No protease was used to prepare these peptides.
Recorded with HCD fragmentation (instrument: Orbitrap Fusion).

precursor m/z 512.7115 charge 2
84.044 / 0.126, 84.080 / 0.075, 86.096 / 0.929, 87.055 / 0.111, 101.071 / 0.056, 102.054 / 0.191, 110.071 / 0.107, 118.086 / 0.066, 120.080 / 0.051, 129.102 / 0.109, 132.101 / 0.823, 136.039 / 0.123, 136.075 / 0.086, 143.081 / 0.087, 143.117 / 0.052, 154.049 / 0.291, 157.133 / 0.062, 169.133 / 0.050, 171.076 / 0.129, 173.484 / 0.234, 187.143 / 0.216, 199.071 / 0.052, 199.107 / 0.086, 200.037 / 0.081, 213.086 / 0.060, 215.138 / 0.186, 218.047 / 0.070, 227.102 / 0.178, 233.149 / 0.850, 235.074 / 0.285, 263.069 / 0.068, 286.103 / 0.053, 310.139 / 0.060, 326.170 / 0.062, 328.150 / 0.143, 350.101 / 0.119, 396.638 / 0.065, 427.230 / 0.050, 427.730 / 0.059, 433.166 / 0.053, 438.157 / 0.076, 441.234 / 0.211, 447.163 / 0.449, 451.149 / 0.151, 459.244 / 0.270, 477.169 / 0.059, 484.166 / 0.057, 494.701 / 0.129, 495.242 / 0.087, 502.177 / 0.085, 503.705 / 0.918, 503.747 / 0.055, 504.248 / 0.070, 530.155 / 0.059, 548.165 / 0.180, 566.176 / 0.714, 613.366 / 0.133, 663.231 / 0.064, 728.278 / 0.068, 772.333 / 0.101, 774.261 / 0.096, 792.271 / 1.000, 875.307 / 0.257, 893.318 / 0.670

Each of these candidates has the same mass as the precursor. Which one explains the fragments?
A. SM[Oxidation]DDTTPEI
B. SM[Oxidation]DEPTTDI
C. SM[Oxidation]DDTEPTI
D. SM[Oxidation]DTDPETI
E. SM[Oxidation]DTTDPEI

D
How many b and y ions match? 6 for A, 4 for B, 8 for C, 10 for D and 5 for E.

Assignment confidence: very strong, 99%
Assignments:
mz,ion
132.101,y1
233.149,y2
459.244,y4
235.074,b2
350.101,b3
451.149,b4
566.176,b5
663.231,b6
792.271,b7
893.318,b8
215.138,y2-H2O
441.234,y4-H2O
772.333,y7-H2O
171.076,b2-CH4SO
286.103,b3-CH4SO
502.177,b5-CH4SO
548.165,b5-H2O
774.261,b7-H2O
875.307,b8-H2O
503.705,parent-H2O++
199.107,internal PE-CO
213.086,internal DP
227.102,internal PE
263.069,internal M[Oxidation]D
310.139,internal PET-H2O
328.150,internal PET
84.044,immonium E-H2O
86.096,immonium L/I
102.054,immonium E